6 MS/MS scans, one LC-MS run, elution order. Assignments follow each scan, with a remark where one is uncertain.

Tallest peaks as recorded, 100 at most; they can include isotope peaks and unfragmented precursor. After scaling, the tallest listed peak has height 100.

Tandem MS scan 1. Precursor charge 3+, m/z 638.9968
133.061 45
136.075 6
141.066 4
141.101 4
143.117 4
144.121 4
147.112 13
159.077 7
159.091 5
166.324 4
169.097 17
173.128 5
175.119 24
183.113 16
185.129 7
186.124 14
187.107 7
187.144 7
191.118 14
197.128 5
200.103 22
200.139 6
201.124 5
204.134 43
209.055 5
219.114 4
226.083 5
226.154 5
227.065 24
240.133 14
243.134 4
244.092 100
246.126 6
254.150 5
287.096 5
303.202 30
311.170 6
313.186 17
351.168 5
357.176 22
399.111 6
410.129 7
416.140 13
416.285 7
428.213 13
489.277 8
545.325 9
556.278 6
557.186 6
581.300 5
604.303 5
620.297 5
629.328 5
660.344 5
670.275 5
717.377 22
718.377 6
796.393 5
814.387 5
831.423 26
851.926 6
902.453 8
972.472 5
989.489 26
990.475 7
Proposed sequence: DQIAQVGTISANGDE(me)VVGK (medium, 65%); else DQIAQVGTISANGD(me)EVVGK (very low, 10%)
The peaks do not settle the modification site.
Fragment annotation for the first candidate: 141.07 int(GT-H2O) | 147.11 y1 | 159.08 int(GT) | 173.13 int(IS-CO) | 183.11 int(IS-H2O) | 185.13 int(IA) | 186.12 y2-H2O | 187.11 y2-NH3 | 200.10 int(AQ) | 201.12 int(IS) | 204.13 y2 | 226.08 b2-H2O | 227.07 b2-NH3 | 243.13 int(E(me)V) | 244.09 b2 | 287.10 int(NGD) | 303.20 y3 | 313.19 int(QIA) | 357.18 b3 | 428.21 b4 | 545.33 y5 | 556.28 b5 | 717.38 y7 | 718.38 y7 M+1 | 814.39 y8-NH3 | 831.42 y8 | 902.45 y9 | 989.49 y10

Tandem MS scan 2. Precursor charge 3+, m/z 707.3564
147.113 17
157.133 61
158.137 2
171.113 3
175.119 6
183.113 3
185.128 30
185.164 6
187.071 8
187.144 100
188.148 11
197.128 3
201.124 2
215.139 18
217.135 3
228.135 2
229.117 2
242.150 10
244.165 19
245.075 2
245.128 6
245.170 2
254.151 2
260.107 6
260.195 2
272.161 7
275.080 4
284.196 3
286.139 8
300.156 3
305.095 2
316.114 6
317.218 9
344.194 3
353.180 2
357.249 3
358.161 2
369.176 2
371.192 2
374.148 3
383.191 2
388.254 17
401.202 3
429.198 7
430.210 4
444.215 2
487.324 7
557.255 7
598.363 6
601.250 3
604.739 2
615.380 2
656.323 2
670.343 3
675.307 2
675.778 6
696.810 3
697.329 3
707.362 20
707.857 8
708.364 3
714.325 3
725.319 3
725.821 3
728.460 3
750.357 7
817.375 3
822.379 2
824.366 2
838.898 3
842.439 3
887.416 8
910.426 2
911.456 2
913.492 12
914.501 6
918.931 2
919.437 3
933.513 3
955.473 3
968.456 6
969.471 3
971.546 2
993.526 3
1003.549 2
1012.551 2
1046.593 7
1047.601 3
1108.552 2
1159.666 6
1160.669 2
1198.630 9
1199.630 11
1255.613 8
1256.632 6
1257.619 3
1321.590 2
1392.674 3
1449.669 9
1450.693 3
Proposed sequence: AIVC(cam)NIGHFDNEIQVAGLK with a sodium ion in place of a proton (+21.982 Da) (unlocalised) (fairly high, 90%)
Fragment annotation: 147.11 y1 | 157.13 a2 | 158.14 a2 M+1 | 185.13 b2 | 228.14 int(VAG) | 242.15 int(AGL) | 244.17 y5^2+ | 260.20 y2 | 284.20 b3 | 317.22 y3 | 374.15 int(VC(cam)N) | 388.25 y4 | 487.32 y5 | 598.36 y6-NH3 | 615.38 y6 | 696.81 b12^2+ | 728.46 y7 | 817.38 b14^2+ | 910.43 y16-NH3^2+ | 918.93 y16^2+ | 919.44 y16^2+ M+1 | 968.46 y17^2+ | 993.53 y9 | 1108.55 y10 | 1255.61 y11 | 1392.67 y12

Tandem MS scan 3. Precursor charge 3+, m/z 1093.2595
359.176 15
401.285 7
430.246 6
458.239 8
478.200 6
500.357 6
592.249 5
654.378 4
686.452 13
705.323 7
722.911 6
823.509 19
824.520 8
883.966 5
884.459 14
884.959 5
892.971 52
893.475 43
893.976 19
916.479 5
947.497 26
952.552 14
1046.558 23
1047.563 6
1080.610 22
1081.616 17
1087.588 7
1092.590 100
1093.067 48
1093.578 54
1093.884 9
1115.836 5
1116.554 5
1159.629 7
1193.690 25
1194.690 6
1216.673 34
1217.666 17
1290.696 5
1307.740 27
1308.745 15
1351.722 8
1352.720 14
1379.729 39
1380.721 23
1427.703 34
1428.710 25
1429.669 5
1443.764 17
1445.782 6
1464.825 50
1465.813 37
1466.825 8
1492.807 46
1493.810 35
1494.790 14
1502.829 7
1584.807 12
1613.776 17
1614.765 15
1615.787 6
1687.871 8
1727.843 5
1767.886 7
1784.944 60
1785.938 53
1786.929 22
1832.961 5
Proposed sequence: IRLTNGYEVIGYIPGEGHNLQEHSVVLIR at M+1 (high, 99%)
Matched intensity: 61%
Bonds covered: 16 of 28
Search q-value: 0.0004
Fragment annotation: 401.29 y3 | 478.20 int(PGEGH) | 500.36 y4 | 592.25 int(PGEGHN) | 654.38 y11^2+ | 686.45 y6 | 722.91 y12^2+ | 823.51 y7 | 883.97 y16-H2O^2+ | 884.46 y16-NH3^2+ | 884.96 y16-NH3^2+ M+1 | 892.97 y16^2+ | 893.48 y16^2+ M+1 | 893.98 y16^2+ M+2 | 947.50 b8 | 952.55 y8 | 1046.56 b9 | 1047.56 b9 M+1 | 1080.61 y9 | 1081.62 y9 M+1 | 1159.63 b10 | 1193.69 y10 | 1194.69 y10 M+1 | 1216.67 b11 | 1217.67 b11 M+1 | 1290.70 y11-NH3 | 1307.74 y11 | 1308.75 y11 M+1 | 1379.73 b12 | 1380.72 b12 M+1 | 1464.83 a13 | 1492.81 b13 | 1493.81 b13 M+1 | 1687.87 y15 | 1767.89 y16-NH3 | 1784.94 y16 | 1785.94 y16 M+1 | 1786.93 y16 M+2 | 1832.96 b17

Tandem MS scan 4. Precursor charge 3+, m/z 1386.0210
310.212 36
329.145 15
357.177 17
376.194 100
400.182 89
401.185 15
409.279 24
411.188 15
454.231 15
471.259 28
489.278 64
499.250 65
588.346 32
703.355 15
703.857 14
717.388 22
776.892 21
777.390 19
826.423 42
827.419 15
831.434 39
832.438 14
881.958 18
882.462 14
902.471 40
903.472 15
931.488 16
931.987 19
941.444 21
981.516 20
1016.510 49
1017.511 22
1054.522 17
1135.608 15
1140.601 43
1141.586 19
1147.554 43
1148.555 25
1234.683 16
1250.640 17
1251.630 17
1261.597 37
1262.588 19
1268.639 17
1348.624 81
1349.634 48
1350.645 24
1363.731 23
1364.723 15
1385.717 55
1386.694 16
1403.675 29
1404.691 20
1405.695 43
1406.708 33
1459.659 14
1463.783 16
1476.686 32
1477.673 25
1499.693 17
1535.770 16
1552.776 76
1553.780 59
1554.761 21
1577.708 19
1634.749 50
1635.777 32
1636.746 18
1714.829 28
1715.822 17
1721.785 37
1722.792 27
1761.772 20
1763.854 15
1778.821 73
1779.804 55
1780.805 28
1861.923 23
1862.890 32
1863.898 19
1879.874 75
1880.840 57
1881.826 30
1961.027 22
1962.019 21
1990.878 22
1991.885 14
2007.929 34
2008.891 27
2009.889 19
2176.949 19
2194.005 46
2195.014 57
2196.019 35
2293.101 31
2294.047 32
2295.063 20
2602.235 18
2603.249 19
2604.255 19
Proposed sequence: AAQEVIEGKLDDHFPLVVWQTGSGTQSNMNANEVISNR at M+1 (high, 98%)
Matched intensity: 53%
Bonds covered: 20 of 37
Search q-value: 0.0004
Fragment annotation: 310.21 int(PLV) | 329.15 int(AQE) | 357.18 int(QEV) | 376.19 y3 | 400.18 b4 | 401.19 b4 M+1 | 409.28 int(PLVV) | 471.26 a5 | 489.28 y4 | 499.25 b5 | 588.35 y5 | 717.39 y6 | 831.43 y7 | 832.44 y7 M+1 | 902.47 y8 | 903.47 y8 M+1 | 981.52 b18^2+ | 1016.51 y9 | 1017.51 y9 M+1 | 1147.55 y10 | 1148.56 y10 M+1 | 1251.63 b12-H2O | 1261.60 y11 | 1348.62 y12 | 1349.63 y12 M+1 | 1350.65 y12 M+2 | 1459.66 y13-NH3 | 1476.69 y13 | 1634.75 y15 | 1721.79 y16 | 1722.79 y16 M+1 | 1761.77 y17-NH3 | 1763.85 y32-NH3^2+ | 1778.82 y17 | 1879.87 y18 | 1990.88 y19-NH3 | 1991.89 y19-NH3 M+1 | 2007.93 y19 | 2176.95 y20-NH3 | 2194.01 y20 | 2195.01 y20 M+1 | 2196.02 y20 M+2 | 2602.24 y24 | 2603.25 y24 M+1 | 2604.26 y24 M+2

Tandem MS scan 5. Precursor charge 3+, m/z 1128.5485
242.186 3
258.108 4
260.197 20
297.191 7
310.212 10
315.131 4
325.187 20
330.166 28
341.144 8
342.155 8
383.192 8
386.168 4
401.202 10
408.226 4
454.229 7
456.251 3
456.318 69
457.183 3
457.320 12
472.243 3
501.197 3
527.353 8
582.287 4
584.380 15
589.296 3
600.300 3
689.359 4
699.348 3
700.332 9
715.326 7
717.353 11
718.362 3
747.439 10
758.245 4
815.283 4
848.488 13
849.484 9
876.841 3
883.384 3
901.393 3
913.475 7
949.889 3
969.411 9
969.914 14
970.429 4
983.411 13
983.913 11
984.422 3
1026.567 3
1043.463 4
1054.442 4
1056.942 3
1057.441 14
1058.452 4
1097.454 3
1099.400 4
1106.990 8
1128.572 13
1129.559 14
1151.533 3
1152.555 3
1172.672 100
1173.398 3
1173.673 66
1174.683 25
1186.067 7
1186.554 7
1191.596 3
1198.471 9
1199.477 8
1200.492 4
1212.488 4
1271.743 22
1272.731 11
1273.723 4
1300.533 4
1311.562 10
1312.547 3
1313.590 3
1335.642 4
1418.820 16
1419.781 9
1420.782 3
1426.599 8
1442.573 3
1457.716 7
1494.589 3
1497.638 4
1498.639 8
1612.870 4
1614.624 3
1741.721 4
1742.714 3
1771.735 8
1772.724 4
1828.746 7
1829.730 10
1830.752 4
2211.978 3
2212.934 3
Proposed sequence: no reliable match

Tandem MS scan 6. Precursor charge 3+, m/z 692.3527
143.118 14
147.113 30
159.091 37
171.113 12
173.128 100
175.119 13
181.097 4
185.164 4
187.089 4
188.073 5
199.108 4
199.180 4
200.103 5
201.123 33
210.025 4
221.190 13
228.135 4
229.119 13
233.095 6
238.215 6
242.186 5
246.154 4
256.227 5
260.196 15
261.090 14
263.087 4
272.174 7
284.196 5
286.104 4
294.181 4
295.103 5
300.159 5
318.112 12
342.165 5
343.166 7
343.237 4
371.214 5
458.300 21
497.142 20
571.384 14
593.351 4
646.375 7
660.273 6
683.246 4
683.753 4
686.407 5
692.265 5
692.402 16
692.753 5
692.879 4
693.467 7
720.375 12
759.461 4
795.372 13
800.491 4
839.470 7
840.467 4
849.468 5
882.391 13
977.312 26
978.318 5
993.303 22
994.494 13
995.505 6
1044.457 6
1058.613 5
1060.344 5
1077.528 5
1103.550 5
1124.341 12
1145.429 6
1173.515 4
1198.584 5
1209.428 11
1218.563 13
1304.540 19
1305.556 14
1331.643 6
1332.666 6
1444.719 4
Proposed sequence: SIMEGILLDTMYDLPTLK + a sodium ion in place of a proton (+21.982 Da) (site open) (fairly high, 90%)
Fragment annotation: 147.11 y1 | 173.13 a2 | 201.12 b2 | 242.19 y2-H2O | 260.20 y2 | 284.20 int(GIL) | 318.11 int(MEG) | 343.24 y3-H2O | 458.30 y4 | 571.38 y5 | 686.41 y6 | 839.47 b8-H2O | 840.47 b8-H2O M+1 | 849.47 y7 | 994.49 b9 | 995.51 b9 M+1 | 1077.53 b10-H2O | 1218.56 y10 | 1331.64 y11 | 1444.72 y12

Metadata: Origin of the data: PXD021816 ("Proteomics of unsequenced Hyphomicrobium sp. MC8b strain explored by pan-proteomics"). The sample under study is from Hyphomicrobium sp. MC8b. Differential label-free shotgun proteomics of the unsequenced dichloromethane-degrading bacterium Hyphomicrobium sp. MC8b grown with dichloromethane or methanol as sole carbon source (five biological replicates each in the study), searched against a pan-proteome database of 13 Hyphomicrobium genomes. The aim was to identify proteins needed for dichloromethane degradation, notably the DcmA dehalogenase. The sample: strain: MC8b; material: cells; medium: mineral minimal medium; time: exponential phase; genome: PRJEB40967. Protease: trypsin. The mass spectrometer was Q Exactive HF.